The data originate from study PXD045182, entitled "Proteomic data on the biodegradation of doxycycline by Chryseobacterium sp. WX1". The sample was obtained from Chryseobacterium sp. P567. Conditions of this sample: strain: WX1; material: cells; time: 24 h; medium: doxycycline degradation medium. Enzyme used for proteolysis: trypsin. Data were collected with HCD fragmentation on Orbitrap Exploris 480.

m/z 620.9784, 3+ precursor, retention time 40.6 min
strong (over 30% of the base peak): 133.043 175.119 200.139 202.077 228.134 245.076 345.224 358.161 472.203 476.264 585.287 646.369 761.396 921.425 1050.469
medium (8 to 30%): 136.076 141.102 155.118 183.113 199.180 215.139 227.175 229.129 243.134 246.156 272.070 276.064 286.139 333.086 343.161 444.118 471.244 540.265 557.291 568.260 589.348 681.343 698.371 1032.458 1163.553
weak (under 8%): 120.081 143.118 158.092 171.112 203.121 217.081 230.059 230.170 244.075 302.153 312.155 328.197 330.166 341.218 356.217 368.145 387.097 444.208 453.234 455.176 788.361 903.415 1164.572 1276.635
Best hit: NIDEILLEC[+57.0215]DGLMVAR
Confidence: 99%
Lower-ranked matches: none
Calculated mass: 1859.9121 Da | Error: +0.7 ppm | Cleavages seen: 14 of 15 | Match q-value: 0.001 | Precursor neutral mass: 1859.913 Da | Order not fixed by the main ion series: N1-I2
Peak annotations:
ion	m/z
Imm-C(cam)	133.04
internal GL-CO	143.12
y1-NH3	158.09
internal GL	171.11
y1	175.12
internal IL-CO	199.18
a2	200.14
internal EI-CO	215.14
internal DE-CO	217.08
internal IL	227.18
b2	228.13
y2-NH3	229.13
internal EI	243.13
internal DE	245.08
y2	246.16
internal C[+57.0215]D	276.06
internal DGL	286.14
internal GLM	302.15
y3-NH3	328.20
internal C[+57.0215]DG	333.09
b3	343.16
y3	345.22
internal EIL	356.22
internal IDE	358.16
a4	444.21
b4-NH3	455.18
internal IDEI	471.24
b4	472.20
y4	476.26
a5	557.29
b5-NH3	568.26
b5	585.29
y5	589.35
y6	646.37
b6-NH3	681.34
b6	698.37
y7	761.40
y8-H2O	903.42
y8	921.43
y9-H2O	1032.46
y9	1050.47
y10	1163.55
y11	1276.64